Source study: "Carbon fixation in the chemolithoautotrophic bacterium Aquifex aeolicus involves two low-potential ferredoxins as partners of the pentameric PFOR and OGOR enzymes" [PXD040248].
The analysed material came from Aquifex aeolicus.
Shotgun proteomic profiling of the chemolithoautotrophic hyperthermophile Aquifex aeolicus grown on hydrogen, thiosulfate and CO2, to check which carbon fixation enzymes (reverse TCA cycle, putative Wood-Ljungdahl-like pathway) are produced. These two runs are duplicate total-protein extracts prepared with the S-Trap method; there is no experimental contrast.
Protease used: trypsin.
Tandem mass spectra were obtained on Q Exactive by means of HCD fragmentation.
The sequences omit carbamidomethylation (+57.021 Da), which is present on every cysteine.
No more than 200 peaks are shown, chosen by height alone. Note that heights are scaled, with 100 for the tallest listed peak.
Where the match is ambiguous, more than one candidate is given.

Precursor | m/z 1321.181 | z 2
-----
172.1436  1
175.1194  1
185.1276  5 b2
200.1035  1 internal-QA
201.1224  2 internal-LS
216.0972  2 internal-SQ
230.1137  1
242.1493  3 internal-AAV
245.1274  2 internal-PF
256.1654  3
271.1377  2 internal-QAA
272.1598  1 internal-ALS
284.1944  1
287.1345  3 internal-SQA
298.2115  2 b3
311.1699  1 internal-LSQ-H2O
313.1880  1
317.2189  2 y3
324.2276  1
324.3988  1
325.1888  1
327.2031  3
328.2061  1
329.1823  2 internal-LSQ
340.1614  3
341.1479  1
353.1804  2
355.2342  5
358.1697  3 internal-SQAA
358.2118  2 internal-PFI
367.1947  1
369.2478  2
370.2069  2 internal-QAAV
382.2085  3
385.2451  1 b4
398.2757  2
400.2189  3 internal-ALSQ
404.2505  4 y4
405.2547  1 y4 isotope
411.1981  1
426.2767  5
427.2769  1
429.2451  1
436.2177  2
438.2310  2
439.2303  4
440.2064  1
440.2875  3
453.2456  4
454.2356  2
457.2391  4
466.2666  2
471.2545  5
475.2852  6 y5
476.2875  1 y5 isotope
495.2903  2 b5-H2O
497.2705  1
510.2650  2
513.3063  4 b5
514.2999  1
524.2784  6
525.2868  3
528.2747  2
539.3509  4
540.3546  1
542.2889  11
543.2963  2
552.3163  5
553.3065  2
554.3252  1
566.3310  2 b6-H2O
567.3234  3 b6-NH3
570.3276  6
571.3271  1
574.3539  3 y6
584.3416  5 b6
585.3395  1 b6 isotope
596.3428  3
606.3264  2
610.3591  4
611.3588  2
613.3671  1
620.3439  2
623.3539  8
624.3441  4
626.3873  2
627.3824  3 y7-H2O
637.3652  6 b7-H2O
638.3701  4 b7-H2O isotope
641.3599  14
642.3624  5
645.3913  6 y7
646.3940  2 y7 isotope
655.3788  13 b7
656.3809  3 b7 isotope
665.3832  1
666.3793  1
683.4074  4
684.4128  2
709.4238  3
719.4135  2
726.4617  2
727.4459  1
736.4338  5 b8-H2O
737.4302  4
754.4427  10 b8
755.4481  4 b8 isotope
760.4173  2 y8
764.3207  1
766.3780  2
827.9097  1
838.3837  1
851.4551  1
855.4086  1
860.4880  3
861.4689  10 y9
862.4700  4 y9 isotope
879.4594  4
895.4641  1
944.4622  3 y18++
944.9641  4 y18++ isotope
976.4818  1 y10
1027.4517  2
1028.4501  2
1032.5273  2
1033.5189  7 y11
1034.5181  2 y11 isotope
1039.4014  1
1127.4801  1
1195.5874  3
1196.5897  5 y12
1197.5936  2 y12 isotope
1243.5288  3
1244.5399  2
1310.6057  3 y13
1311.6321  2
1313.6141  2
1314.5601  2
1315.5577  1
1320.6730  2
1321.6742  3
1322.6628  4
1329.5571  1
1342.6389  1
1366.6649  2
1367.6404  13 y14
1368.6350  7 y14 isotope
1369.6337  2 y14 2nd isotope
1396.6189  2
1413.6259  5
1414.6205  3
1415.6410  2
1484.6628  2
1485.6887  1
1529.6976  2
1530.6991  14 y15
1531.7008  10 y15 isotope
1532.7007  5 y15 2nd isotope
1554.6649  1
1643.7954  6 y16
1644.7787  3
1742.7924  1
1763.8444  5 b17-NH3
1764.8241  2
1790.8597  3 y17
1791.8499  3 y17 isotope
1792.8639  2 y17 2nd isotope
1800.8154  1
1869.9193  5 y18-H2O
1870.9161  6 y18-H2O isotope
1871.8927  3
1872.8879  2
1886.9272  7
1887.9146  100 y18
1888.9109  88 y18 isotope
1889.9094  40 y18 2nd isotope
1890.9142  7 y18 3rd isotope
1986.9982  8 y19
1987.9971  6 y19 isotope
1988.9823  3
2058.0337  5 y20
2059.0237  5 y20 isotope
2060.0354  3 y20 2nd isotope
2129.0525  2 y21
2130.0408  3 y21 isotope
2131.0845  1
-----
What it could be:
- LALSQAAVPFIYGNYGDTN(+0.98)AVASGLK	near certain
Mods: deamidation on N19 | Formula: C120H185N29O38 | Calculated mass: 2640.3435 Da | Cleavages seen: 22 of 25 | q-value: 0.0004 | Species: Aquifex aeolicus